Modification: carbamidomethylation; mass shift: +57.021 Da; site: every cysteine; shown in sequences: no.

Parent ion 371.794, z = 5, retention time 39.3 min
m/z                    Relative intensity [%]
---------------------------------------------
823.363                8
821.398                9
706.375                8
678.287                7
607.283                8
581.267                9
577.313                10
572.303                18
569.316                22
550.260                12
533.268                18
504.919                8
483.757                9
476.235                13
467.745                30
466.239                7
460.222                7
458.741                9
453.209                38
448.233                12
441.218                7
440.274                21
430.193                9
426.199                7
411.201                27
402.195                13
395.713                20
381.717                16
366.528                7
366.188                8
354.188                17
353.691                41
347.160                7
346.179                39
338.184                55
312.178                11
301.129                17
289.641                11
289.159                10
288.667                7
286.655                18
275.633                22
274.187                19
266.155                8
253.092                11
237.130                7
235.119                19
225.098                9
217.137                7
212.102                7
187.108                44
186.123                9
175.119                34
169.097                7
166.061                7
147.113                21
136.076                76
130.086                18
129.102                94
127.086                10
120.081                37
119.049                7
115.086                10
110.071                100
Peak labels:
imm. H 110.071
y1-H2O 129.102
y1-NH3 130.086
y1 147.113
a2 187.108
b5^2 289.159
b6^2 346.179
y5^2 353.691
b7^2 395.713
y6-H2O^2 402.195
y6^2 411.201
y3 440.274
internal-PHNV 448.233
y7-H2O^2 458.741
y7^2 467.745
y12^3 504.919
y8^2 533.268
y4 569.316
b5 577.313
y5 706.375
y6 821.398
Rank 1: DVKPHNVMIDHEHRK (prob. 99%)
Bonds covered: 10 of 14
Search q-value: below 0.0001
Taxon: Mus musculus
Observed mass: 1853.934 Da
Residues whose order the peaks leave open: D1-K3, P4-H5, H13-R14

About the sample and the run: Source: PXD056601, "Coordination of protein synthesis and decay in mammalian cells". Source species: Mus musculus. Peptides were generated by digestion with trypsin. Recorded with HCD fragmentation (instrument: Orbitrap Exploris 480).